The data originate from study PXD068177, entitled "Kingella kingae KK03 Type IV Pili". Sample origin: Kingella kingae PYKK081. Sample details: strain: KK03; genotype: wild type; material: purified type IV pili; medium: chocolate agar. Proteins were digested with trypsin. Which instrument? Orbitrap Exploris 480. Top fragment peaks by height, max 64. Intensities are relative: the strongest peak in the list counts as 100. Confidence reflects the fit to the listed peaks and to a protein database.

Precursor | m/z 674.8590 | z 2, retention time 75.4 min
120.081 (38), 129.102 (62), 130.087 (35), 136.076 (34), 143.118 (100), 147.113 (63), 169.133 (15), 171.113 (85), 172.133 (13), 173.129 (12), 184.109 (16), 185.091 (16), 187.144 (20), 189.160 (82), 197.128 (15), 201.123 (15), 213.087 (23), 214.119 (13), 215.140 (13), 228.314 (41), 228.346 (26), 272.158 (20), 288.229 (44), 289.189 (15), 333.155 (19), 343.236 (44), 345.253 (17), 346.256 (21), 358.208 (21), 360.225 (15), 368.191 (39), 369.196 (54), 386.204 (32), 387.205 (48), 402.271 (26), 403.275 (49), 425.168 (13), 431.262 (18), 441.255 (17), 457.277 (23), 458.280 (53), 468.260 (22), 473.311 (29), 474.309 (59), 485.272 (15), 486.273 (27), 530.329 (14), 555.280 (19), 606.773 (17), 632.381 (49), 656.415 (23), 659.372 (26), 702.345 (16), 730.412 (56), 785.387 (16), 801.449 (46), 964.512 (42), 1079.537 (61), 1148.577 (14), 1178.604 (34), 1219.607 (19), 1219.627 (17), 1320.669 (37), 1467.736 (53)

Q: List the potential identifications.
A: AVVDYAAEVAAAAK - confident

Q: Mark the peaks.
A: 129.10 (y1-H2O), 130.09 (y1-NH3), 136.08 (Imm-Y), 143.12 (a2), 147.11 (y1), 171.11 (b2), 201.12 (y2-NH3), 214.12 (internal AAA), 272.16 (y3-NH3), 289.19 (y3), 360.23 (y4), 431.26 (y5), 530.33 (y6), 659.37 (y7), 730.41 (y8), 801.45 (y9), 964.51 (y10), 1079.54 (y11), 1178.60 (y12)

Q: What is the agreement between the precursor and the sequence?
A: Theoretical m/z = 674.8590, thus error = 0.0 ppm.

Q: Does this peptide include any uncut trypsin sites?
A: None were missed.